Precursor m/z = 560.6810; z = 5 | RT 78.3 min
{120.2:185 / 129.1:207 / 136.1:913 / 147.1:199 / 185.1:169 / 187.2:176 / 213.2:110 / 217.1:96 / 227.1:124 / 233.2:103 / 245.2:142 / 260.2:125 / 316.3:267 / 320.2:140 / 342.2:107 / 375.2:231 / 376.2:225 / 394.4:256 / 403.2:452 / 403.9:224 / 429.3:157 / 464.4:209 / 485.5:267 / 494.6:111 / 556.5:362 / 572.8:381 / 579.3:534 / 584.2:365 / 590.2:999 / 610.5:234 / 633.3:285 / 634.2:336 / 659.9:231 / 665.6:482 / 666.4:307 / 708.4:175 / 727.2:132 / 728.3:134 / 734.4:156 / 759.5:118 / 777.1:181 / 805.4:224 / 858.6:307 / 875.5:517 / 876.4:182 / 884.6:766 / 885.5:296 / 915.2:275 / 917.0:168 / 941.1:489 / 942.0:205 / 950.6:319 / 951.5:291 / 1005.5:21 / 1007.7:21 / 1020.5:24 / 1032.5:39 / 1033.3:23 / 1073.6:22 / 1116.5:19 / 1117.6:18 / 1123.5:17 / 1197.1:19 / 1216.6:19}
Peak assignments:
y1 147.1
y2 260.2
y4 464.4
y5 579.3
y6 708.4
y7 805.4
y7 2+ 403.2
y9 1032.5
b8 2+ 494.6
b10 1216.6
b13 3+ 556.5
b14 2+ 884.6
b14 3+ 590.2
b15 2+ 941.1
b16 3+ 665.6
y1-H2O 129.1
y17-H2O 2+ 1005.5
b14-H2O 2+ 875.5
a9 1073.6
imm(F) 120.2
imm(Y) 136.1
Suggested sequence: YSIDRHTDLDRFFTINPEDGFIK [99%]
Modifications: none; Chemical formula: C127H187N33O39; Calculated monoisotopic mass: 2798.3664 Da; Intensity explained: 47%; Backbone bonds with an ion: 11 of 22; From protein: Cadherin-11 (Cdh11, P55288); Protein's organism: Mus musculus

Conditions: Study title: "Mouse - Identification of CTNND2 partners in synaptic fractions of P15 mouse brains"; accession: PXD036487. Organism: Mus musculus. Conditions of this sample: strain: Swiss; material: brain synaptic membrane fraction; time: postnatal day 15. The proteins were cleaved with trypsin. How were the spectra acquired? On Orbitrap Fusion, using HCD. Low-resolution MS/MS; allow 0.5 m/z on fragment masses.